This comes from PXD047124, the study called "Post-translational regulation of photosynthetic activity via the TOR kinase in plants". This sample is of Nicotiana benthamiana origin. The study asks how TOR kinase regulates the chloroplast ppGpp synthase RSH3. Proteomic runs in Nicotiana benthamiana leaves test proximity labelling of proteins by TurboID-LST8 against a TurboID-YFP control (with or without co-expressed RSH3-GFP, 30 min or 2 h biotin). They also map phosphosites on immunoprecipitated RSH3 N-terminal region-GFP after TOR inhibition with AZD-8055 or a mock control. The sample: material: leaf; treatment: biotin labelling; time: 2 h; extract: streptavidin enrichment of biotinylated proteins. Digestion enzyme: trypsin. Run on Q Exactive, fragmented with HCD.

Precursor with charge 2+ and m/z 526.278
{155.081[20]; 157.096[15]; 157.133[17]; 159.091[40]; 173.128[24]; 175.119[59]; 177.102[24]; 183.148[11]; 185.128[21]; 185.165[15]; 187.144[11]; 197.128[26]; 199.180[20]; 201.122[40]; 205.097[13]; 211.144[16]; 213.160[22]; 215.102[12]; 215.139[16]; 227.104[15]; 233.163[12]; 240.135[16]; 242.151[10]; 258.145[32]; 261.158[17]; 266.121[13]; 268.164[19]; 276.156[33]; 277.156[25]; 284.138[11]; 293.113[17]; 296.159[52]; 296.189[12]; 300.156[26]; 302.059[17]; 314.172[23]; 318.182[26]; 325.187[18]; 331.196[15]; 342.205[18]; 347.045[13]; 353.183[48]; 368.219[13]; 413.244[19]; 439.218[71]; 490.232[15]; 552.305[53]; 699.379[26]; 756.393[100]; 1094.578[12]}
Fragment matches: 276.156 = y2; 439.218 = y3; 552.305 = y4; 699.379 = y5; 756.393 = y6; 296.159 = b3; 353.183 = b4; 258.145 = y2-18; 155.081 = a2; 268.164 = a3; 325.187 = a4; 242.151 = internal ALG; 318.182 = internal LGF
Hits:
1. (-17.03)-QALGFIYEK | 0.99
Modified residues: cyclisation to pyroglutamate on the N-terminus
Elemental formula: C51H74N10O14
Bond coverage: 5 of 8
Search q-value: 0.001
Precursor neutral mass: 1050.541 Da
Order not fixed by the main ion series: Q1-L3, E8-K9